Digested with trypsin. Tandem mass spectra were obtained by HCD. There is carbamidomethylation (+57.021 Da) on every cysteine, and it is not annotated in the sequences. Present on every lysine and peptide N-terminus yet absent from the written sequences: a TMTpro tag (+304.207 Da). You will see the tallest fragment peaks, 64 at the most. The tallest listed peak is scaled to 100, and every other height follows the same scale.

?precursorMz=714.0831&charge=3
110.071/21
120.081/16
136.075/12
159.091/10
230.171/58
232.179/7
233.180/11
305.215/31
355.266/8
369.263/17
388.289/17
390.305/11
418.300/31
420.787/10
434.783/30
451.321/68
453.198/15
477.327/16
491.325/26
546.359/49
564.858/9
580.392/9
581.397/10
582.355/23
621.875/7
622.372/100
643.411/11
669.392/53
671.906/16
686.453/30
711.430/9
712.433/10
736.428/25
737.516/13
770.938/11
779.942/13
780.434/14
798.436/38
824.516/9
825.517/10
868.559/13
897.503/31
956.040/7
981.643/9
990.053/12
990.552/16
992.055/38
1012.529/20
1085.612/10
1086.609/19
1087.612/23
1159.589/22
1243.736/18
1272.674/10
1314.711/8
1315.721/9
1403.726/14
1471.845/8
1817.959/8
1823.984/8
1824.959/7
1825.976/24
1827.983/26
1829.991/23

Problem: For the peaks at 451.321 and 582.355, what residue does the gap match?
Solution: The observed gap, 131.034, agrees with the residue mass of methionine (M), 131.040.

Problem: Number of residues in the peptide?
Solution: 10 amino acid residues.

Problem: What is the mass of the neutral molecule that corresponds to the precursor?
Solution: Using (m/z − 1.00728) × 3, the mass is 2139.227 Da.

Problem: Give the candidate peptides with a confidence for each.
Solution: KMIFDVESMK - almost certain

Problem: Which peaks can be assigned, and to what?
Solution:
- 622.372: b5^2
- 451.321: y1
- 669.392: y3
- 798.436: y4
- 305.215: intact tag
- 897.503: y5
- 434.783: b2^2
- 491.325: b3^2
- 736.428: b7^2
- 582.355: y2
- 1159.589: y7
- 1012.529: y6
- 1243.736: b5
- 369.263: b1^2
- 671.906: b6^2
- 120.081: imm(F)
- 1403.726: y9
- 737.516: b1
- 779.942: b8^2
- 868.559: b2
- 770.938: b8-H2O^2
- 1272.674: y8
- 564.858: b4^2
- 981.643: b3
- 1471.845: b7

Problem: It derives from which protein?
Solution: Poly [ADP-ribose] polymerase 1 (PARP1, P09874), residues 674 to 683.

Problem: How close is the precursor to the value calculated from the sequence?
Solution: The mass error is +1.0 ppm, as the calculated m/z is 714.0824.